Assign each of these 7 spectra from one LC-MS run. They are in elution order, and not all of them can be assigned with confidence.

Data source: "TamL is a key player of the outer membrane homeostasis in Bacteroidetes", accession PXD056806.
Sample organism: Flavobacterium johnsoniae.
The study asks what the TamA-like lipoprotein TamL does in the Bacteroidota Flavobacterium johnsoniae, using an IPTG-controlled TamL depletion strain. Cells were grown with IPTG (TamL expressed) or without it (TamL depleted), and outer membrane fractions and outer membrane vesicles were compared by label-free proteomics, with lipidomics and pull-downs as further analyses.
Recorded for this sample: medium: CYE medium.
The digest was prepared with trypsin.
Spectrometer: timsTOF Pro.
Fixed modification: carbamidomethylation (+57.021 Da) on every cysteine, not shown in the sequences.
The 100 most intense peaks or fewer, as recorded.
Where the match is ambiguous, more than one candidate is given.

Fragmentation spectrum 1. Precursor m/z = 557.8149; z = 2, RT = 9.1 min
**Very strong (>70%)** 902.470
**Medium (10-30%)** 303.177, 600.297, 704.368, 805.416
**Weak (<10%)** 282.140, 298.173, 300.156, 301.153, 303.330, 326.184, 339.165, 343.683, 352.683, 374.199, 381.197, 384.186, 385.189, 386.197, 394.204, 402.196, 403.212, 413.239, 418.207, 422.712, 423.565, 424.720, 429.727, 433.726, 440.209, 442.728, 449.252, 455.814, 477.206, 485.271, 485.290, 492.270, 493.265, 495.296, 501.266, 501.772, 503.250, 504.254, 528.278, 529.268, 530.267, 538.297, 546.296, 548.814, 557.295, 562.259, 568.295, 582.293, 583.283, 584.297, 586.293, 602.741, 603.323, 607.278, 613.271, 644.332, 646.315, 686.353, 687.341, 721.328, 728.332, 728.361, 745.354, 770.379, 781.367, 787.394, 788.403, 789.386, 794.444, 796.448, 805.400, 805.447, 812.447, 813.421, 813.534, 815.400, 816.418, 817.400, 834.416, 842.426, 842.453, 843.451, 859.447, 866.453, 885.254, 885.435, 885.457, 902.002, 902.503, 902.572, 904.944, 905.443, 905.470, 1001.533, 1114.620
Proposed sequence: LVPTTGKDQR - 0.99
Calculated mass: 1113.6142 Da; Backbone bonds with an ion: 8 of 9; Source protein: Outer membrane lipoprotein-sorting protein (SAMN05444388_106153, A0A1M5Q2X5); Organism: Flavobacterium johnsoniae
Interpreted peaks: PTT internal (300.156); GKD internal (301.153); y2 (303.177); y6-H2O^2 (343.683); y6^2 (352.683); y7-H2O^2 (394.204); TGKD internal (402.196); y7^2 (403.212); y3 (418.207); y8-H2O^2 (442.728); PTTGK internal (485.271); y9-H2O^2 (492.270); y9^2 (501.266); y4-NH3 (529.268); y4 (546.296); prec-H2O^2 (548.814); y5-NH3 (586.293); PTTGKD internal (600.297); y5 (603.323); y6-H2O (686.353); y6-NH3 (687.341); y6 (704.368); b8-H2O (794.444); y7 (805.416); b8 (812.447); y8-NH3 (885.435); y8 (902.470); y9 (1001.533); prec (1114.620)

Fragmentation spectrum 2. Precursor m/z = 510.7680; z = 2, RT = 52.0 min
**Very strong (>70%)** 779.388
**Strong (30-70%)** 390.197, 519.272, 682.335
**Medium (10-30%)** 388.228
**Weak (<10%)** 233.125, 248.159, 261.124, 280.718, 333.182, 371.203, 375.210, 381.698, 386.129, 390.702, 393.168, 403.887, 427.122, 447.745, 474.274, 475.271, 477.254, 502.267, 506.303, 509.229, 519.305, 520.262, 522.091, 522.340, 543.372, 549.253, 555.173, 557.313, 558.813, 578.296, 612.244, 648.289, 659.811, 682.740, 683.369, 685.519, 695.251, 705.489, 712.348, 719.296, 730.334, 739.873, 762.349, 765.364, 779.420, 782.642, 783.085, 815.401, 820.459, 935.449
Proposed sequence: AGLPYMGVGR - 0.90
Calculated mass: 1019.5222 Da; Backbone bonds with an ion: 4 of 9; Source protein: Glycosyltransferase, catalytic subunit of cellulose synthase and poly-beta-1,6-N-acetylglucosamine synthase (SAMN05444388_103204, A0A1M7DM90); Organism: Flavobacterium johnsoniae
Interpreted peaks: PY internal (261.124); y4-NH3 (371.203); y4 (388.228); y7^2 (390.197); y7^2 isotope (390.702); a5 (474.274); b5 (502.267); y5 (519.272); y6 (682.335); y7 (779.388)

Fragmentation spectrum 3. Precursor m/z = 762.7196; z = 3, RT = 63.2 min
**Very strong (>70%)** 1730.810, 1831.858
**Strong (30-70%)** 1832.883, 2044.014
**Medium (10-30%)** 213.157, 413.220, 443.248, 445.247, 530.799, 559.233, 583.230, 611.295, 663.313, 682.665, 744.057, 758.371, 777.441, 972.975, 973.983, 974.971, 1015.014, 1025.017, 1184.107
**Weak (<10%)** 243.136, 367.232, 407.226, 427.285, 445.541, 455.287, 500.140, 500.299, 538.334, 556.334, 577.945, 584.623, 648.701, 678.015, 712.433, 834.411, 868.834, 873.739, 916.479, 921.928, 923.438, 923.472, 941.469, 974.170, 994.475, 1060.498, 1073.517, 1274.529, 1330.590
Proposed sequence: IEVITPEENM[Oxidation]GDIVGDLNRR - 0.60
Interpreted peaks: b2 (243.136); EVIT internal (443.248); b4 (455.287); b5 (556.334); y17^2 (972.975); y15 (1730.810); y16 (1831.858); y18 (2044.014)

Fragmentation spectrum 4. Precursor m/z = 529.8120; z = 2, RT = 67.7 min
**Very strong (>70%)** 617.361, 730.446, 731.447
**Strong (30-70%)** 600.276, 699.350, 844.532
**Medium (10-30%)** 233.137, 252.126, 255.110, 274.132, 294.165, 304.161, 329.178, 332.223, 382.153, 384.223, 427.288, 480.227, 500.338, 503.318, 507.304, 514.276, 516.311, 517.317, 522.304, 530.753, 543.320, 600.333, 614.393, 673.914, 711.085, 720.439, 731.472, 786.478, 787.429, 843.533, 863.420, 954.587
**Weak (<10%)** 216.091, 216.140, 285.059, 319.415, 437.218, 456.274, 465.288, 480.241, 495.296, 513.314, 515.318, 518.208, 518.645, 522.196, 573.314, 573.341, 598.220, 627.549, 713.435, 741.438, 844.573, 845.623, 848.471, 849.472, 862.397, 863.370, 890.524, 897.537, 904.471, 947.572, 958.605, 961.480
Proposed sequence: NTLLTVLER - 0.99
Calculated mass: 1057.6132 Da; Backbone bonds with an ion: 5 of 8; Source protein: DUF3754 domain-containing protein (SAMN05444388_10171, A0A1M5FRW7); Organism: Flavobacterium johnsoniae
Interpreted peaks: y2 (304.161); b3 (329.178); LLTV internal (427.288); a5 (515.318); y4 (516.311); b5 (543.320); y5-NH3 (600.333); y5 (617.361); y6 (730.446); y7 (843.533)

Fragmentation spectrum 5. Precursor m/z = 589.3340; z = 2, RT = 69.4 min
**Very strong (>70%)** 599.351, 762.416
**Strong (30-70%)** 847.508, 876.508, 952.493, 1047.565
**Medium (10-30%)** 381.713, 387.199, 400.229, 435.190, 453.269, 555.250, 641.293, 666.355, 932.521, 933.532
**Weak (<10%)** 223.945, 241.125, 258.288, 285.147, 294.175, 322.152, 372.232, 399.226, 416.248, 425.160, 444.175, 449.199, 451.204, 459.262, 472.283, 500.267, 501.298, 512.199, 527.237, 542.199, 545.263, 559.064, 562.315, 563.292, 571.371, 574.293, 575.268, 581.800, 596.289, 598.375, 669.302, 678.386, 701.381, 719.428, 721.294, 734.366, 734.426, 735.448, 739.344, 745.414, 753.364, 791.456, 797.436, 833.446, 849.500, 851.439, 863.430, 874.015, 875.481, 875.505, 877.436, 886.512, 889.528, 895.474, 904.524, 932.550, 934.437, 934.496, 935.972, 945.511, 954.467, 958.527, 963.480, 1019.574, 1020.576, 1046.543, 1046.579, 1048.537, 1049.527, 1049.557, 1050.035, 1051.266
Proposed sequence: RTEIVYLGNL - 0.99
Calculated mass: 1176.6503 Da; Backbone bonds with an ion: 7 of 9
Interpreted peaks: b2-NH3 (241.125); b6^2 (381.713); b3 (387.199); y4-NH3 (399.226); y4 (416.248); b5 (599.351); y6 (678.386); a6 (734.426); b6 (762.416); y7 (791.456); a7 (847.508); b7 (875.505); a8 (904.524); b8 (932.521); b9 (1046.579)

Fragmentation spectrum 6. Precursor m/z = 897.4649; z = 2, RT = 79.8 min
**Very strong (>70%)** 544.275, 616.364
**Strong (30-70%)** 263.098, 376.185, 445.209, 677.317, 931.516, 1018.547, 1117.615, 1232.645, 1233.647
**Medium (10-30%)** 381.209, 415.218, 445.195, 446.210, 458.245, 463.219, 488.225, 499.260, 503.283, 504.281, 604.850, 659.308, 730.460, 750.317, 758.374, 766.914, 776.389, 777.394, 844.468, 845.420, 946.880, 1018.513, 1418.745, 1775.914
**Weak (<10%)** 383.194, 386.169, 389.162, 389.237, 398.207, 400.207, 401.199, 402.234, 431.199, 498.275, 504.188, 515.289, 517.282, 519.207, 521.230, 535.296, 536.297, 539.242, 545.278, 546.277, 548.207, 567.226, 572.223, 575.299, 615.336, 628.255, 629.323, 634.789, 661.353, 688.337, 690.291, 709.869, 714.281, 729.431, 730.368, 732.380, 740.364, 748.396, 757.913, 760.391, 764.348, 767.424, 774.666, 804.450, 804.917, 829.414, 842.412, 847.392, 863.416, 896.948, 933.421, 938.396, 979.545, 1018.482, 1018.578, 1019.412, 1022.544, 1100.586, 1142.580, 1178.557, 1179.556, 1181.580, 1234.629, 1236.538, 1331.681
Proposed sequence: DFISVDVSSDILNLEK - 0.99
Calculated mass: 1792.9095 Da; Backbone bonds with an ion: 11 of 15; Source protein: DUF4252 domain-containing protein (SAMN05444388_10378, A0A1M5KH81); Organism: Flavobacterium johnsoniae
Interpreted peaks: b2 (263.098); b3 (376.185); y3 (389.237); ISVD internal (415.218); b4-H2O (445.209); b4-H2O isotope (446.210); b4 (463.219); y4 (503.283); b5-H2O (544.275); b5-H2O isotope (545.278); y5 (616.364); b6-H2O (659.308); b6 (677.317); y13^2 (709.869); y14-NH3^2 (757.913); b7-H2O (758.374); b7 (776.389); b7 isotope (777.394); y7 (844.468); b8-H2O (845.420); b8 (863.416); y8 (931.516); y9 (1018.547); y10-NH3 (1100.586); y10 (1117.615); b11 (1178.557); b11 isotope (1179.556); y11 (1232.645); y12 (1331.681); y13 (1418.745)

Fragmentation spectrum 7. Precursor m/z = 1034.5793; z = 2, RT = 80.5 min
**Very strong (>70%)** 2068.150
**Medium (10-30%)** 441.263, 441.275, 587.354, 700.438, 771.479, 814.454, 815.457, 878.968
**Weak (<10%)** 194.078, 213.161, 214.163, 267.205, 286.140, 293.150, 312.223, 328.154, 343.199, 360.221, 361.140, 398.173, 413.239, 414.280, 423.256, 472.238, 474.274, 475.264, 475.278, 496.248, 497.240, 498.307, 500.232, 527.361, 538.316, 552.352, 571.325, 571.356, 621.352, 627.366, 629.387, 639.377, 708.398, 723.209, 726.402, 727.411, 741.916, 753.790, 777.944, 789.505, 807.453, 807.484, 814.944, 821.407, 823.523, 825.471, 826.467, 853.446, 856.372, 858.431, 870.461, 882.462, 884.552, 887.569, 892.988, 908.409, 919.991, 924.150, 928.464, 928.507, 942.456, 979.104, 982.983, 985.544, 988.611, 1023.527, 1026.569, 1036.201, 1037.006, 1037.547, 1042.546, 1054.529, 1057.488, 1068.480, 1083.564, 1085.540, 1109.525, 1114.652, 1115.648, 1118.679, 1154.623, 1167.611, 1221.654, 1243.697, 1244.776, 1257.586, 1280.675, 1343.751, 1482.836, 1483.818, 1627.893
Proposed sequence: VIVEPTSVEETIAILNNVK - 0.99
Calculated mass: 2067.1463 Da; Backbone bonds with an ion: 15 of 18
Interpreted peaks: b2 (213.161); PTS internal (286.140); b3 (312.223); EPT internal (328.154); y3-NH3 (343.199); y3 (360.221); b4-H2O (423.256); b4 (441.275); y4 (474.274); y4 isotope (475.278); b5 (538.316); y5 (587.354); b6-H2O (621.352); b6 (639.377); y6 (700.438); b7-H2O (708.398); b7 (726.402); y7 (771.479); b8-H2O (807.453); y15^2 (814.454); b8 (825.471); y16-NH3^2 (870.461); y16^2 (878.968); y8 (884.552); y17-NH3^2 (919.991); y17^2 (928.507); b10 (1083.564); y10 (1114.652); y11 (1243.697); y15 (1627.893); prec (2068.150)